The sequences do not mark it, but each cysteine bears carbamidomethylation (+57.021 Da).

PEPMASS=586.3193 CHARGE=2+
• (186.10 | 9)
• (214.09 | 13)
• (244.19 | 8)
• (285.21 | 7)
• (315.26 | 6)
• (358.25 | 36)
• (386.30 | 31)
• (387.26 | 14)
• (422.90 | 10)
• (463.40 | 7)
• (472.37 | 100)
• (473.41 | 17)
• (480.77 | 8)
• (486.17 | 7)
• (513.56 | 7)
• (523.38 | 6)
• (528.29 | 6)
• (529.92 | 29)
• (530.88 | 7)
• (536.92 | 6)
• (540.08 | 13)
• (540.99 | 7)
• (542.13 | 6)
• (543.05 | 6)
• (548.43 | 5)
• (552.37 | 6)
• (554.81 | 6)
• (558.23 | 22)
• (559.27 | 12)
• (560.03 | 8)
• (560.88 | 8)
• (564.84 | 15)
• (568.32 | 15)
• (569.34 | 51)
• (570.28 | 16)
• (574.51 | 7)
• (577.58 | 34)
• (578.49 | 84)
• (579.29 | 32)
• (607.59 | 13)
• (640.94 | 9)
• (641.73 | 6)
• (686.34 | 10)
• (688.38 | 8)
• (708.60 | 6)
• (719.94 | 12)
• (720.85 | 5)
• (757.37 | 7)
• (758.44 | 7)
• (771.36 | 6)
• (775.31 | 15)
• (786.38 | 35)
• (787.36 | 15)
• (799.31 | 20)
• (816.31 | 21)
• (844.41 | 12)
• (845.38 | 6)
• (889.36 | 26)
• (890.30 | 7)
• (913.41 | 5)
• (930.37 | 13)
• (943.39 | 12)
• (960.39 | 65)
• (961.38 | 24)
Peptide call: IDVSAKGDAPAK
ID confidence: 0.99
Modified residues: none | Formula: C50H86N14O18 | Monoisotopic mass: 1170.6245 Da | Precursor mass error: -0.3 ppm | Bond coverage: 8 of 11 | Observed mass: 1170.624 Da | Order taken from the database: G7-D8, P10-K12
Marked peaks:
y10++: 472.37
b8: 786.38
precursor-H2O++: 577.58
y4: 386.30
y11++: 529.92
y6: 558.23
b8 iso1: 787.36
y9: 844.41
y10: 943.39
y9++: 422.90
y7: 686.34
b5: 486.17
y8: 757.37
y3: 315.26
y9 iso1: 845.38

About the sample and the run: Sample origin: Magallana gigas. Sample details: material: gill mitochondria; extract: phosphoprotein-enriched mitochondrial proteins. Peptides were produced with trypsin as the protease. Fragment masses are of low resolution, good to about 0.5 m/z.